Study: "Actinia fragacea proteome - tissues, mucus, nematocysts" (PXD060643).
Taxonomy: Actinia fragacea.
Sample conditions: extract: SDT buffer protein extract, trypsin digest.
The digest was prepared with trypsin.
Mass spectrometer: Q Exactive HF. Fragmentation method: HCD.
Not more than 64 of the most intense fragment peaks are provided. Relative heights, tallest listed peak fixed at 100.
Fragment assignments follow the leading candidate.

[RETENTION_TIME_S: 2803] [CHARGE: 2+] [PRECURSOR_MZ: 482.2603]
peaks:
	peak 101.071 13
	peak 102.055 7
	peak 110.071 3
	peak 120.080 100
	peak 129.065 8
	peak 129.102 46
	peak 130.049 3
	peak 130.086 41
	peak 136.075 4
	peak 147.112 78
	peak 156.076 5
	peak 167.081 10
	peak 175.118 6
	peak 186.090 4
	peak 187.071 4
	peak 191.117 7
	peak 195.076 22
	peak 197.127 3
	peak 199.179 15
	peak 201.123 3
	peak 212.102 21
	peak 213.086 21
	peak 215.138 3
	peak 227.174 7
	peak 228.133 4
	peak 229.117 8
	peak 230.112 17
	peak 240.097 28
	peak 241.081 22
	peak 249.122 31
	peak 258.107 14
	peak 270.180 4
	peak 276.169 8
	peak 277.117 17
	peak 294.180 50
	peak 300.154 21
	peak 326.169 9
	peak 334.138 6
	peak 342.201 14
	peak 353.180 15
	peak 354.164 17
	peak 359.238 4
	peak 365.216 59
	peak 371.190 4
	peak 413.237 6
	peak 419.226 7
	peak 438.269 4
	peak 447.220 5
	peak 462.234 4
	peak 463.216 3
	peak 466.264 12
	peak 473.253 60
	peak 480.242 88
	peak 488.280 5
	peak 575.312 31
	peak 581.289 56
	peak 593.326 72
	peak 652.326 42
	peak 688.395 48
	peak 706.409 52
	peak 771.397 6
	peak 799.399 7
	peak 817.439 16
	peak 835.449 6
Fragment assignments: {"120.080": "imm F", "480.242": "y4", "147.112": "y1", "593.326": "y5", "473.253": "precursor-H2O^2", "365.216": "y3", "581.289": "b5-H2O", "706.409": "y6", "294.180": "y2", "688.395": "y6-H2O", "129.102": "y1-H2O", "652.326": "b6-H2O", "130.086": "y1-NH3", "575.312": "y5-H2O", "240.097": "b2-H2O", "241.081": "b2-NH3", "300.154": "internal LDA", "230.112": "a2", "354.164": "b3-NH3", "817.439": "y7-H2O", "353.180": "b3-H2O", "199.179": "internal LL-CO", "342.201": "internal LLD", "258.107": "b2", "101.071": "a1", "466.264": "b4-H2O", "276.169": "y2-H2O", "229.117": "internal LD", "227.174": "internal LL", "102.055": "imm E", "799.399": "b7-H2O", "334.138": "internal DAF", "413.237": "internal LLDA", "835.449": "y7", "447.220": "internal LDAF", "462.234": "y4-H2O", "187.071": "internal DA", "371.190": "b3", "463.216": "y4-NH3", "201.123": "internal LD-CO"}
Interpretation: QELLDAFK (99%)
Error: -1.3 ppm
Explained intensity: 84%
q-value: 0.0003
Neutral mass: 962.506 Da
Specificity: one end was not made by the enzyme
Order not shown by the fragments: none